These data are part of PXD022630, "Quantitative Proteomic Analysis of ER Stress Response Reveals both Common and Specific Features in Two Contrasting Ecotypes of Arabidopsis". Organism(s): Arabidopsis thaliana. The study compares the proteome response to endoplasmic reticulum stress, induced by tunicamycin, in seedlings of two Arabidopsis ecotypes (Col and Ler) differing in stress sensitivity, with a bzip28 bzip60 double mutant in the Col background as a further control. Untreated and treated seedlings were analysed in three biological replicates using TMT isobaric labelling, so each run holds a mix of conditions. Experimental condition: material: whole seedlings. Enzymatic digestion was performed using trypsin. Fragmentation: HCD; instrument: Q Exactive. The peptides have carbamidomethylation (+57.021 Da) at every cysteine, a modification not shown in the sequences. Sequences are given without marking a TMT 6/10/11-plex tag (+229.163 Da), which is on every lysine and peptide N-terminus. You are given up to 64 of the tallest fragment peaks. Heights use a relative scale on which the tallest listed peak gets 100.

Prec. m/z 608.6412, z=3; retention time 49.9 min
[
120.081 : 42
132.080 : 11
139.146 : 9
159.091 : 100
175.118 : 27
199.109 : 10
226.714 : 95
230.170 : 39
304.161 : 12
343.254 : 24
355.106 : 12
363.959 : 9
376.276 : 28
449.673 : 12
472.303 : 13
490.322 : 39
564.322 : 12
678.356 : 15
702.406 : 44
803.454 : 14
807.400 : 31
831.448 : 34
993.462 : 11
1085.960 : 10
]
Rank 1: IFPDEWENFLER (99%)
Chemical formula: C83[13C]4H123N18[15N]O24
Calculated mass: 1822.9093 Da
Mass error: -4.1 ppm
Share of listed intensity explained: 65%
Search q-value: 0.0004
Measured neutral mass: 1822.902 Da
Order not shown by the fragments: P3-D4, N8-L10
Marked peaks:
[
120.081 : 42 = imm. F
132.080 : 11 = unassigned
139.146 : 9 = unassigned
159.091 : 100 = imm. W
175.118 : 27 = y1
199.109 : 10 = unassigned
226.714 : 95 = unassigned
230.170 : 39 = intact tag
304.161 : 12 = y2
343.254 : 24 = b1
355.106 : 12 = unassigned
363.959 : 9 = unassigned
376.276 : 28 = unassigned
449.673 : 12 = unassigned
472.303 : 13 = unassigned
490.322 : 39 = b2
564.322 : 12 = unassigned
678.356 : 15 = y5
702.406 : 44 = b4
803.454 : 14 = a5
807.400 : 31 = y6
831.448 : 34 = b5
993.462 : 11 = unassigned
1085.960 : 10 = unassigned
]